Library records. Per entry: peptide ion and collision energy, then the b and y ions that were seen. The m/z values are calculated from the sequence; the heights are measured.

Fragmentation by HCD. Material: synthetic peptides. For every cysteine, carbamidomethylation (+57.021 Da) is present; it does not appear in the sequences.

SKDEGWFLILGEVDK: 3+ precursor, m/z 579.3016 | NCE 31
147.113 : 0.073 "y1"
216.134 : 0.042 "b2"
262.140 : 0.237 "y2"
330.682 : 0.057 "y6^2"
331.161 : 0.029 "b3"
352.156 : 0.017 "b6^2"
361.208 : 0.178 "y3"
387.224 : 0.019 "y7^2"
425.690 : 0.051 "b7^2"
482.232 : 0.043 "b8^2"
490.251 : 0.077 "y4"
517.225 : 0.030 "b5"
517.300 : 0.044 "y9^2"
538.774 : 0.009 "b9^2"
547.272 : 1.000 "y5"
660.356 : 0.958 "y6"
703.305 : 0.220 "b6"
773.440 : 0.539 "y7"
850.373 : 0.454 "b7"
886.524 : 0.185 "y8"
963.457 : 0.415 "b8"
1033.593 : 0.027 "y9"
1076.541 : 0.128 "b9"

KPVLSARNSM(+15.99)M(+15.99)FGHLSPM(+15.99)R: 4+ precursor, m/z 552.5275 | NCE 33
175.119 : 0.149 "y1"
210.107 : 0.014 "y3^2"
226.155 : 0.087 "b2"
325.223 : 0.058 "b3"
378.695 : 0.132 "y6^2"
407.205 : 0.074 "y7^2"
419.207 : 0.213 "y3"
480.740 : 0.034 "y8^2"
506.239 : 0.493 "y4"
530.262 : 0.138 "b14^3"
550.798 : 0.052 "b10^2"
554.257 : 0.036 "y9^2"
590.601 : 0.056 "y15^3"
596.968 : 0.030 "b16^3"
619.323 : 0.465 "y5"
624.315 : 0.066 "b11^2"
628.296 : 0.267 "y16^3"
629.319 : 0.052 "b17^3"
661.318 : 0.285 "y17^3"
678.330 : 0.058 "b18^3"
693.669 : 1.000 "y18^3"
697.850 : 0.065 "b12^2"
726.360 : 0.086 "b13^2"
756.382 : 0.082 "y6"
794.890 : 0.075 "b14^2"
813.404 : 0.108 "y7"
841.882 : 0.049 "y14^2"
885.398 : 0.098 "y15^2"
941.940 : 0.119 "y16^2"
960.472 : 0.095 "y8"
991.474 : 0.065 "y17^2"

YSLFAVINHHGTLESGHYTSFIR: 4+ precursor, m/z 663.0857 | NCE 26
175.119 : 0.037 "y1"
251.103 : 0.249 "b2"
364.187 : 0.032 "b3"
534.267 : 0.048 "y9^2"
619.299 : 0.136 "y16^3"
623.351 : 0.125 "y5"
656.994 : 0.344 "y17^3"
690.017 : 0.320 "y18^3"
713.696 : 0.846 "y19^3"
734.365 : 0.079 "y13^2"
762.719 : 1.000 "y20^3"
786.414 : 0.162 "y6"
800.413 : 0.591 "y21^3"
802.894 : 0.130 "y14^2"
829.424 : 0.439 "y22^3"
871.424 : 0.106 "y15^2"
928.445 : 0.094 "y16^2"
984.987 : 0.082 "y17^2"
1034.522 : 0.040 "y18^2"

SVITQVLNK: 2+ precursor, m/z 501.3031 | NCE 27
147.113 : 0.035 "y1"
187.108 : 0.551 "b2"
261.156 : 0.116 "y2"
300.192 : 0.097 "b3"
301.187 : 0.017 "y5^2"
351.711 : 0.019 "y6^2"
374.240 : 0.097 "y3"
401.239 : 0.042 "b4"
408.253 : 0.219 "y7^2"
457.787 : 0.009 "y8^2"
473.308 : 0.096 "y4"
529.298 : 0.011 "b5"
601.367 : 0.202 "y5"
628.366 : 0.027 "b6"
702.414 : 0.762 "y6"
741.451 : 0.009 "b7"
815.499 : 1.000 "y7"
914.567 : 0.006 "y8"